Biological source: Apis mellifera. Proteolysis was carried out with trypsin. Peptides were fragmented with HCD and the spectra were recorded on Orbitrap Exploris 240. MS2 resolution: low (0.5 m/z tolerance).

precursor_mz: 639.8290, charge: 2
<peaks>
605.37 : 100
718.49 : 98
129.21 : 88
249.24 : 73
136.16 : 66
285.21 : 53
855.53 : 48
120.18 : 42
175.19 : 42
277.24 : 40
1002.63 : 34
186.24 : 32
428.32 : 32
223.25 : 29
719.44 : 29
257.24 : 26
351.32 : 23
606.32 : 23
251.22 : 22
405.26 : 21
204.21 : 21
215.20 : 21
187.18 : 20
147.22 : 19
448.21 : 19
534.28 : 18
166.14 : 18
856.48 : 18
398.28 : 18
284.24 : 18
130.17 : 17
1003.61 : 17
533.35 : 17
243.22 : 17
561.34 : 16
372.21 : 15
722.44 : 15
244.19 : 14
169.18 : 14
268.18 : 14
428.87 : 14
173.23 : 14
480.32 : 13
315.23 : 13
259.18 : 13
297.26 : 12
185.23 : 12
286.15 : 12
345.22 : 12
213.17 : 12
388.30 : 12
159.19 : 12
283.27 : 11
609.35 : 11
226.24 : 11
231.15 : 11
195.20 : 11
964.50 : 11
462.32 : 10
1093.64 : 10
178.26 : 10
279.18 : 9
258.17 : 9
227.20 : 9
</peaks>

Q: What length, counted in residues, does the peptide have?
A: 10 amino acid residues.

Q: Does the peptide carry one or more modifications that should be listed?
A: None.

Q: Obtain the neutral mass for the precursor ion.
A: Evaluating 2 × (m/z − 1.00728) gives 1277.643 Da.

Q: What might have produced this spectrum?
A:
  LYFHIAETER [0.98]

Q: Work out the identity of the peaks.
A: y5 = 605.37, y6 = 718.49, a2 = 249.24, immonium Y = 136.16, y7 = 855.53, immonium F = 120.18, y1 = 175.19, b2 = 277.24, y8 = 1002.63, y7++ = 428.32, y6 isotope = 719.44, y5 isotope = 606.32, y3 = 405.26, y4 = 534.28, y8 isotope = 1003.61, a4 = 533.35, b4 = 561.34, b2-H2O = 259.18, y3-NH3 = 388.30

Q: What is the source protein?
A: Transmembrane emp24 domain-containing protein eca (LOC412554, A0A7M7R5U1), residues 20 to 29.

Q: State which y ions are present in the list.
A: y1, y3, y4, y5, y6, y7 and y8.